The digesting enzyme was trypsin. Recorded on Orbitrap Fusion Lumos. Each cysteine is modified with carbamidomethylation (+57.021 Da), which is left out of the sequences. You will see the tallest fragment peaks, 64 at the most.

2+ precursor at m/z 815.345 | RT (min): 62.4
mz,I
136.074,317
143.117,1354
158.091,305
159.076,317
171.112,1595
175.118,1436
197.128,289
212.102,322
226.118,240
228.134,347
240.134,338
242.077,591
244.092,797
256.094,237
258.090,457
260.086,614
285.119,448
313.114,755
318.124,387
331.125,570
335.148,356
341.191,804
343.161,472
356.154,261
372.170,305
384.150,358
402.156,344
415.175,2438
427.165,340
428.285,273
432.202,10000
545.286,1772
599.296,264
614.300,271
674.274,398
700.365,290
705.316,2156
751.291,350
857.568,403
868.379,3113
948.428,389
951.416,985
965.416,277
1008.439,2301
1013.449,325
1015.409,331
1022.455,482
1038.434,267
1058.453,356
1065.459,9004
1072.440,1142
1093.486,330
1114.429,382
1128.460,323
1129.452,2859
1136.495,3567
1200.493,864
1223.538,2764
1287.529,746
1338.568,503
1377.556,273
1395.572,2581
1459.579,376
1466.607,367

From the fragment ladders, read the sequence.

The precursor ion at m/z 815.345 carries charge 2+, so its neutral mass is 1628.675 Da.

y ladder, read from the C-terminal end, beginning with water plus a proton (19.018):
y1 175.118: +156.100 = R
y2 335.148: +160.030 = C(+57.02)
y3 432.202: +97.054 = P
y4 545.286: +113.084 = L/I
y5 705.316: +160.030 = C(+57.02)
y6 868.379: +163.063 = Y
y7 1015.409: +147.030 = M(+15.99)
y8 1072.440: +57.031 = G
y9 1129.452: +57.012 = G
y10 1200.493: +71.041 = A
y11 1287.529: +87.036 = S
y13 1459.579: +172.050 = a gap that could be D + G
Intact peptide (MH+) less the final y ion: 170.10 = a gap that could be A + V, or G + L/I

b series, read from the N-terminus, beginning at a proton (1.007):
b2 171.112: +170.105 = a gap that could be A + V, or G + L/I
b3 228.134: +57.022 = G
b4 343.161: +115.027 = D

Putting the steps together: <gap 170.105>GDSAGGM(+15.99)YCLPCR. This is not a full sequence. Read L as L or I.

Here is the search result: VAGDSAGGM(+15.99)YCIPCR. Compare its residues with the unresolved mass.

Gap 170.105 -> VA (170.106)
Whole peptide: calculated 1628.675 Da, measured 1628.675.

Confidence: very strong
What each peak is:
136.074,immonium Y
143.117,a2
158.091,y1-17
159.076,internal-SA
171.112,b2
175.118,y1
228.134,b3
242.077,internal-GDS-18
244.092,internal-AGD
258.090,internal-PC
260.086,internal-GDS
318.124,y2-17
331.125,internal-AGDS
335.148,y2
343.161,b4
415.175,y3-17
432.202,y3
545.286,y4
705.316,y5
868.379,y6
951.416,y7-64
1008.439,y8-64
1015.409,y7
1065.459,y9-64
1072.440,y8
1129.452,y9
1136.495,y10-64
1200.493,y10
1287.529,y11
1395.572,y13-64
1459.579,y13
1466.607,y14-64